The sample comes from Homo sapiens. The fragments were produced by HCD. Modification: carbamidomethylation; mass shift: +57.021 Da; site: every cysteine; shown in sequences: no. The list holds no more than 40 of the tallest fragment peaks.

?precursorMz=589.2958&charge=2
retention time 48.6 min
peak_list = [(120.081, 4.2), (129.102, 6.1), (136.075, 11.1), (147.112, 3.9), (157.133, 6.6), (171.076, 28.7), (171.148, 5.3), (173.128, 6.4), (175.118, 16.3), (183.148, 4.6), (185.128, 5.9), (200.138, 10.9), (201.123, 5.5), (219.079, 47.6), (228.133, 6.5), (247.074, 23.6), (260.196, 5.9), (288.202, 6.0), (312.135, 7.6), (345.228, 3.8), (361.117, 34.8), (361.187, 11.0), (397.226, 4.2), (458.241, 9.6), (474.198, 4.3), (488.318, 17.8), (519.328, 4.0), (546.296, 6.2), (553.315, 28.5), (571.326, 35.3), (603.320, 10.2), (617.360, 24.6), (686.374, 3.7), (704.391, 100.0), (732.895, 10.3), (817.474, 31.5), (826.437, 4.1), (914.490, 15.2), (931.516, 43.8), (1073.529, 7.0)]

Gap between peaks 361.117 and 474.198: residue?
Delta = 113.081; match: leucine or isoleucine (L/I) (residue mass 113.084).

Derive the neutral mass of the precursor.
Multiplying (m/z − 1.00728) by 2 gives a neutral mass of 1176.577 Da.

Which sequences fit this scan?
#1 DMNLSESLLR | 0.99

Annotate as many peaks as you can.
y1 +R 175.12; y2 +L 288.20; y4 +SL 488.32; y5 +E 617.36; y6 +S 704.39; y7 +L 817.47; y8 +N 931.52; b2 +DM 247.07; b3 +N 361.12; b4 +L 474.20; y6-H2O 686.37; y8-NH3 914.49; a2 219.08; LS-CO internal 173.13; NL-CO internal 200.14; LS internal 201.12; NL internal 228.13

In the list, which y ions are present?
y1, y2, y4, y5, y6, y7 and y8.